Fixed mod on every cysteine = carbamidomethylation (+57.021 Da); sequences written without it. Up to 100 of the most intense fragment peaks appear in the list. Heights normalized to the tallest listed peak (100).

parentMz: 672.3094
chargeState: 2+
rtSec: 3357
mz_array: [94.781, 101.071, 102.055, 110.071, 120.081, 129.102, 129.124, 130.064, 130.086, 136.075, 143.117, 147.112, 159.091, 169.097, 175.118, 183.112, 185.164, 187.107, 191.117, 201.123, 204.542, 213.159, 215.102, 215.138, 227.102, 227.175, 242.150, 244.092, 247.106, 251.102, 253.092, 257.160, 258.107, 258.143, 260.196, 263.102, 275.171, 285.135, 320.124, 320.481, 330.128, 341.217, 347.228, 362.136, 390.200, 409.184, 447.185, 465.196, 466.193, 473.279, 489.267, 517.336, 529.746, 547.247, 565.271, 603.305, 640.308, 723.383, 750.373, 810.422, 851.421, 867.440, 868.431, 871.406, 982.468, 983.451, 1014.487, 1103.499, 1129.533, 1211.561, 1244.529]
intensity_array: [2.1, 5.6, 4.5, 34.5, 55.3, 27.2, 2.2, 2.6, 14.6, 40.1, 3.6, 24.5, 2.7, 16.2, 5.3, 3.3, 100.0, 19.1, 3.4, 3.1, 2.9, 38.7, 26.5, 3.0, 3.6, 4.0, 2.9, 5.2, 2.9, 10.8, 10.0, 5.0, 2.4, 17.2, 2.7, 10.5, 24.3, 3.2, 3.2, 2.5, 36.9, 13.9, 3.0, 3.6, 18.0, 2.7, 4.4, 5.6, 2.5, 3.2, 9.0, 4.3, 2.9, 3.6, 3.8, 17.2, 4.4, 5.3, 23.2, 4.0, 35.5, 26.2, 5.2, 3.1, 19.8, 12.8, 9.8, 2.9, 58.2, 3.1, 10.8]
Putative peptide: VDDYTFNVDQK
Reliability: 0.99
Runners-up: none close
Mods: none
Calculated monoisotopic mass: 1342.6041 Da
Explained intensity: 47%
Bonds covered: 10 of 10
From protein: Negative elongation factor B (NELFB, Q8WX92)
Residues the ladder does not order: none
Identified fragments: 101.071 = immonium Q | 120.081 = immonium F | 129.102 = y1-18 | 130.086 = y1-17 | 136.075 = immonium Y | 147.112 = y1 | 187.107 = a2 | 215.102 = b2 | 244.092 = int. DQ | 257.160 = y2-18 | 258.143 = y2-17 | 275.171 = y2 | 330.128 = b3 | 390.200 = y3 | 489.267 = y4 | 603.305 = y5 | 750.373 = y6 | 851.421 = y7 | 1014.487 = y8 | 1244.529 = y10

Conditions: Taxon: Homo sapiens. The experiment used HCD for fragmentation.